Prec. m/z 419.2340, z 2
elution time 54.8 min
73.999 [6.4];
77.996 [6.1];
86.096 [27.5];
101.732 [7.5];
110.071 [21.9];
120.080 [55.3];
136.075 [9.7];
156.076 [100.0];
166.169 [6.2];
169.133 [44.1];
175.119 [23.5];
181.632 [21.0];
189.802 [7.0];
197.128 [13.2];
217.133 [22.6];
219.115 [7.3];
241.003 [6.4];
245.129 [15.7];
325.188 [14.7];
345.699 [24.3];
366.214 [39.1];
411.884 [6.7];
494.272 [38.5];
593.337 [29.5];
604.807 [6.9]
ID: FPVGAPIH
How sure: very strong, 99%
Mods: none
Monoisotopic mass: 836.4545 Da
Precursor mass error: -1.2 ppm
Bonds covered: 5 of 7
Measured neutral mass: 836.453 Da
Specificity: one end was not made by the enzyme
Residues the ladder does not order: G4-A5, P6-I7
Assigned peaks: 86.096 [Imm-L/I]; 110.071 [Imm-H]; 120.080 [Imm-F]; 156.076 [y1]; 169.133 [internal PV-CO]; 197.128 [internal PV]; 217.133 [a2]; 245.129 [b2]; 325.188 [internal PVGA]; 345.699 [y7(2+)]; 366.214 [y3]; 494.272 [y5]; 593.337 [y6]

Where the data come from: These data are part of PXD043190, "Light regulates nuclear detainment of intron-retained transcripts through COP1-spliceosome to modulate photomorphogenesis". Sample source (organism): Arabidopsis thaliana. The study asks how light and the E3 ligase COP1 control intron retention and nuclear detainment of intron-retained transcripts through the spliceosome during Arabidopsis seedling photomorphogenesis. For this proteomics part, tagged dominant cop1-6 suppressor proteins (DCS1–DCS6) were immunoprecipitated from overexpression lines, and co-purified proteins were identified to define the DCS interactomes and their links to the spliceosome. Sample details: genotype: DCS2 overexpression (YFP tag); treatment: immunoprecipitation bait DCS2 (YFP tag). Proteolytic enzyme: trypsin. Instrument: Orbitrap Fusion; fragmentation: HCD.